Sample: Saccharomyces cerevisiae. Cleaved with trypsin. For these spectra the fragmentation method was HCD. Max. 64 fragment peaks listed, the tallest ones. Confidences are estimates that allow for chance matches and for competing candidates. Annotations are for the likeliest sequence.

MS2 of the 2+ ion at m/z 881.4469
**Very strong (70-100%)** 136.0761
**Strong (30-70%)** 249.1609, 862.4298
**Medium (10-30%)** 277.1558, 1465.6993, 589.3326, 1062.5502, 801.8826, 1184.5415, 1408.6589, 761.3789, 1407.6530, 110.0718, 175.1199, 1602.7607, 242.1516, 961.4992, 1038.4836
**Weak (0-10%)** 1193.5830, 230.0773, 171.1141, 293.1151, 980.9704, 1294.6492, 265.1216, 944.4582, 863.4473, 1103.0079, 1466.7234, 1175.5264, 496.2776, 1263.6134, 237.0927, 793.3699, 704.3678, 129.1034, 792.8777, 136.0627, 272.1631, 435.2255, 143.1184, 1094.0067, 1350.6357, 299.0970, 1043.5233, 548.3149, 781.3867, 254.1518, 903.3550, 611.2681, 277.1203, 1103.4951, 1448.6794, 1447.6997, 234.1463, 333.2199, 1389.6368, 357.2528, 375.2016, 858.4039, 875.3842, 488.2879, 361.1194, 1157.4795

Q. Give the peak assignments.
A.
y1: 175.1199
y6: 781.3867
y7: 944.4582
y8: 1043.5233
y10: 1263.6134
y11: 1350.6357
y12: 1407.6530
b2: 171.1141
b3: 242.1516
y12-H2O: 1389.6368
b12-NH3: 1193.5830
b13-NH3: 1294.6492
a2: 143.1184
immonium Y: 136.0761
y12 13C: 1408.6589

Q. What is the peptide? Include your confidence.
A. AVAIGSGYVYQTTFER (very strong, 99%)

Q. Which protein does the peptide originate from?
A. Ketol-acid reductoisomerase, mitochondrial (ILV5, P06168), residues 235 to 250.

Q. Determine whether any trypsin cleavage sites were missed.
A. No missed sites.

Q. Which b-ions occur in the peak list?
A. b2 and b3.